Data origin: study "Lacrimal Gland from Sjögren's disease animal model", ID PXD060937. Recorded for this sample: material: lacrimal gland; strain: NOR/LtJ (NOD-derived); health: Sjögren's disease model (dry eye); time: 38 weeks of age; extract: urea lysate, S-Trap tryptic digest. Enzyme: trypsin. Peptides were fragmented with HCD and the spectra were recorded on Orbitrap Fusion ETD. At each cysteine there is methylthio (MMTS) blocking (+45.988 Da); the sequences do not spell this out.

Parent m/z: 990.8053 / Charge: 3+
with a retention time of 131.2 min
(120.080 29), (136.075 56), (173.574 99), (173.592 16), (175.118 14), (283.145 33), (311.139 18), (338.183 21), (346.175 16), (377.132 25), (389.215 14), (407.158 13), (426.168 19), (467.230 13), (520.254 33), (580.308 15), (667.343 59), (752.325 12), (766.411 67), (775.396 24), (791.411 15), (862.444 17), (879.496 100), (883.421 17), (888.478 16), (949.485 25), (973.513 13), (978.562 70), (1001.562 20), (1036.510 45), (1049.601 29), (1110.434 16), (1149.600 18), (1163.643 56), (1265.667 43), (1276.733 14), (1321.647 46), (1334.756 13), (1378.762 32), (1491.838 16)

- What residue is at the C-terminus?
  R (arginine).

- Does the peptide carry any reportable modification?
  No, none.

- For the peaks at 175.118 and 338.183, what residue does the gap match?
  The gap is 163.065, which matches tyrosine (Y), residue mass 163.063.

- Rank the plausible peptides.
  ISYYDQLCTTMAEELNAVIVSIEYR, probability 99%

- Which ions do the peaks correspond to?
  136.075 immonium Y; 175.118 y1; 338.183 y2; 346.175 b3-H2O; 407.158 int. YDQ; 467.230 y3; 580.308 y4; 667.343 y5; 752.325 b6-H2O; 766.411 y6; 879.496 y7; 883.421 b7; 978.562 y8; 1049.601 y9; 1163.643 y10; 1276.733 y11
Likely also present: YFDSFGDLSSASAIMGNAK, charge 2, m/z 990.96; its peaks: 311.139 b2; 389.215 y4; 426.168 b3; 520.254 y5; 791.411 y8; 862.444 y9; 949.485 y10; 1036.510 y11; 1149.600 y12; 1321.647 y14